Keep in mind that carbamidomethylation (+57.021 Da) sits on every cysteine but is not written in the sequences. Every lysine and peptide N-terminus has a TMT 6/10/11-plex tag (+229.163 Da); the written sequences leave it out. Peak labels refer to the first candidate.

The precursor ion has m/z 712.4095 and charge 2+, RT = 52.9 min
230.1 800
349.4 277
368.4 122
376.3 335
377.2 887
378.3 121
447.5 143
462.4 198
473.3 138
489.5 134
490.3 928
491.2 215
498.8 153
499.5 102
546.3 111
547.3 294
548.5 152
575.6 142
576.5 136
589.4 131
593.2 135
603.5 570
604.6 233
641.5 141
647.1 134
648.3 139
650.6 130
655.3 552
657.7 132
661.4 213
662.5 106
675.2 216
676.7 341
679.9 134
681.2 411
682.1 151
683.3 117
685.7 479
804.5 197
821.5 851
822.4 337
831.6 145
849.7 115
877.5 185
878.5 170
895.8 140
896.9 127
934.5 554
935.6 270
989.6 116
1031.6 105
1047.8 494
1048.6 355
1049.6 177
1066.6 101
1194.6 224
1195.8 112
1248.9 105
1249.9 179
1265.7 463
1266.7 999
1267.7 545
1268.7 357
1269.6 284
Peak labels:
376.3,y1+ +K
490.3,y2+ +N
547.3,y3+ +G
821.5,y5+ +NC
934.5,y6+ +I
1047.8,y7+ +L
377.2,b1+ +F
603.5,b3+ +LI
877.5,b5+ +NC
1031.6,b7-NH3+
349.4,a1+
462.4,a2+
575.6,a3+
378.3,b1+ 13C
491.2,y2+ 13C
604.6,b3+ 13C
822.4,y5+ 13C
935.6,y6+ 13C
Ranking:
#1 FLINCGNK: very strong, 98%
Chemical formula: C58[13C]8H108N14[15N]2O16S; Monoisotopic mass: 1422.8059 Da; From protein: Calmodulin (PECAL_4P26370, A0A8J2X0P9); Taxon: Pelagomonas calceolata; Precursor neutral mass: 1422.804 Da; Residues whose order the peaks leave open: N4-C5

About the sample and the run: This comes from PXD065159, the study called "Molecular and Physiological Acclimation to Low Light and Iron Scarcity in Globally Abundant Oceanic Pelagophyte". Sample origin: Pelagomonas calceolata. Recorded for this sample: strain: CCMP1756; material: cells; medium: Aquil synthetic seawater; mixed conditions: iron replete, deplete and resupply at high and low light, day and night, plus pooled reference; fraction: 3. The enzyme used for digestion was trypsin. Fragmentation was carried out by CID, with LTQ Orbitrap Velos as the instrument. Fragment masses are of low resolution, good to about 0.5 m/z.